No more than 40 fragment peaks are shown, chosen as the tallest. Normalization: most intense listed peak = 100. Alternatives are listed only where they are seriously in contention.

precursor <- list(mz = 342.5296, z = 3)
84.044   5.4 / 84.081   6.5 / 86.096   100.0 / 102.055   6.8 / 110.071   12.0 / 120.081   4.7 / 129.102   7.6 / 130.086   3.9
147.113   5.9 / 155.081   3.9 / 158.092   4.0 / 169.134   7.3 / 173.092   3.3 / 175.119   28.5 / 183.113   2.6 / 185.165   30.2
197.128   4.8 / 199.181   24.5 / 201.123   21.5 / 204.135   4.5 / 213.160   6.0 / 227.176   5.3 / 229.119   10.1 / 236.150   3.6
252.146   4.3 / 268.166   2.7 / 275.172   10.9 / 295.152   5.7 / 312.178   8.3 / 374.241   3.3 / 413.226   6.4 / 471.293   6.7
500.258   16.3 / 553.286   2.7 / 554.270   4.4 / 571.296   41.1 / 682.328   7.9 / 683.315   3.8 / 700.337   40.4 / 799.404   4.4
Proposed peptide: LLVEASTHR (99%)
Chemical formula: C44H76N14O14
Explained intensity: 82%
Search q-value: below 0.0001
Source protein: Uncharacterized protein (TGME49_229640, S8F075)
Organism: Toxoplasma gondii
Order not shown by the fragments: none
Annotated peaks:
84.044   5.4 = imm(E-H2O) / 84.081   6.5 = unassigned / 86.096   100.0 = imm(L/I) / 102.055   6.8 = imm(E) / 110.071   12.0 = imm(H) / 120.081   4.7 = unassigned / 129.102   7.6 = unassigned / 130.086   3.9 = unassigned
147.113   5.9 = unassigned / 155.081   3.9 = unassigned / 158.092   4.0 = y1-NH3 / 169.134   7.3 = unassigned / 173.092   3.3 = unassigned / 175.119   28.5 = y1 / 183.113   2.6 = unassigned / 185.165   30.2 = internal LV-CO
197.128   4.8 = unassigned / 199.181   24.5 = a2 / 201.123   21.5 = internal VE-CO / 204.135   4.5 = unassigned / 213.160   6.0 = internal LV / 227.176   5.3 = b2 / 229.119   10.1 = internal VE / 236.150   3.6 = unassigned
252.146   4.3 = unassigned / 268.166   2.7 = unassigned / 275.172   10.9 = unassigned / 295.152   5.7 = y2-NH3 / 312.178   8.3 = y2 / 374.241   3.3 = unassigned / 413.226   6.4 = y3 / 471.293   6.7 = unassigned
500.258   16.3 = y4 / 553.286   2.7 = y5-H2O / 554.270   4.4 = y5-NH3 / 571.296   41.1 = y5 / 682.328   7.9 = y6-H2O / 683.315   3.8 = y6-NH3 / 700.337   40.4 = y6 / 799.404   4.4 = y7

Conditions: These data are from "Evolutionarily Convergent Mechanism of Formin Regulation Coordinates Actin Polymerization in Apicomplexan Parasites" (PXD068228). Biological source: Toxoplasma gondii ME49. Proteolysis was carried out with trypsin. Acquired on Orbitrap Eclipse.